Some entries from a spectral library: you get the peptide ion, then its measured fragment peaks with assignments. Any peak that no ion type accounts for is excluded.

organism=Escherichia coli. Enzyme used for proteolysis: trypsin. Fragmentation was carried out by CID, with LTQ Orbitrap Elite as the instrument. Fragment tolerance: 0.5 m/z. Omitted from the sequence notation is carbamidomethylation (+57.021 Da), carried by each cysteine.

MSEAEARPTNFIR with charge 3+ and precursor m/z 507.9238
175.0  11 [y1]
191.1  32 [a2]
219.0  37 [b2]
288.0  12 [y2]
330.1  29 [b3-18]
348.1  9 [b3]
374.1  14 [y6^2+]
419.3  12 [b4]
488.0  26 [y8^2+]
520.2  7 [a5]
548.3  8 [b5]
552.7  45 [y9^2+]
652.4  82 [y11^2+]
696.2  100 [y12^2+]
747.5  9 [y6]
Certainty: confident